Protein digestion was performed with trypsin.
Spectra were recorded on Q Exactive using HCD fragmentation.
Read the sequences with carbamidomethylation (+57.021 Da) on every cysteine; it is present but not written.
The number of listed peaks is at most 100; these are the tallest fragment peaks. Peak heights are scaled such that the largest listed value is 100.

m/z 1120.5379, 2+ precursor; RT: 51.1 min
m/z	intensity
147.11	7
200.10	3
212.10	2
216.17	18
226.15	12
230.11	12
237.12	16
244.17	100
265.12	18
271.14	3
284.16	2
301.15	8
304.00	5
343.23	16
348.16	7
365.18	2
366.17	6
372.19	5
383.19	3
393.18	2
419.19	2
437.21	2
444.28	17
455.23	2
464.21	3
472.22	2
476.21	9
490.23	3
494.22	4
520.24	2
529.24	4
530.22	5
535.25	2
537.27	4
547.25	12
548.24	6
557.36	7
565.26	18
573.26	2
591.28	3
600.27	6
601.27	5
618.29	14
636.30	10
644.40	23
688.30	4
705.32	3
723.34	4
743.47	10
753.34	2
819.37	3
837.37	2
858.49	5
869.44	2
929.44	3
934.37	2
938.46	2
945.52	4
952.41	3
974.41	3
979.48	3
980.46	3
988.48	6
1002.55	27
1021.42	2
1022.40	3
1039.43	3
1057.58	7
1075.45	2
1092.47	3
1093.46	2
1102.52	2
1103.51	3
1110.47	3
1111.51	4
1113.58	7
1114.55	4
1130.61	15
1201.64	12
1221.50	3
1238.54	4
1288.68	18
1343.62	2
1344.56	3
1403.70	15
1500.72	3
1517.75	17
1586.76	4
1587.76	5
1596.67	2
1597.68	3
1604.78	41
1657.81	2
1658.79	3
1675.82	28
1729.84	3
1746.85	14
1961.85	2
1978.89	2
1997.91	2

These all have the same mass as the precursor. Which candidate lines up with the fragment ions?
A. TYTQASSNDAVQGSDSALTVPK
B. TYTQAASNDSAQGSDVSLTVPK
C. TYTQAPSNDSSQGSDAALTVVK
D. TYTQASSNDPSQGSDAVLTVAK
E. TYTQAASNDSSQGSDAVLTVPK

B, that is, TYTQAASNDSAQGSDVSLTVPK.

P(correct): 99%
Assigned peaks: 244.17 (y2), 1604.78 (y16), 1675.82 (y17), 1002.55 (y10), 644.40 (y6), 1288.68 (y13), 565.26 (b5), 265.12 (b2), 1517.75 (y15), 444.28 (y4), 237.12 (a2), 343.23 (y3), 1130.61 (y11), 1403.70 (y14), 618.29 (b6-18), 1746.85 (y18), 226.15 (y2-18), 1201.64 (y12), 547.25 (b5-18), 230.11 (internal-TQ), 636.30 (b6), 743.47 (y7), 476.21 (b4-18), 301.15 (internal-TQA), 557.36 (y5), 348.16 (b3-18), 1113.58 (y11-17), 147.11 (y1), 366.17 (b3), 988.48 (y20^2), 1587.76 (y16-17), 858.49 (y8), 372.19 (internal-TQAA), 494.22 (b4), 945.52 (y9), 723.34 (b7), 1238.54 (b12), 1586.76 (y16-18), 537.27 (a5), 1221.50 (b12-17), 929.44 (y19-17^2), 1597.68 (b16+i), 200.10 (internal-QA), 705.32 (b7-18), 1022.40 (b10-17), 1039.43 (b10), 1658.79 (y17-17), 464.21 (internal-YTQA), 952.41 (b9), 819.37 (b8-18), 979.48 (y20-18^2), 271.14 (internal-QAA), 1729.84 (y18-17), 1092.47 (b11-18), 1110.47 (b11), 1500.72 (y15-17), 1093.46 (b11-17), 1596.67 (b16), 1978.89 (b20-18), 1021.42 (b10-18), 393.18 (internal-YTQ), 1657.81 (y17-18), 212.10 (internal-TQ-18), 837.37 (b8)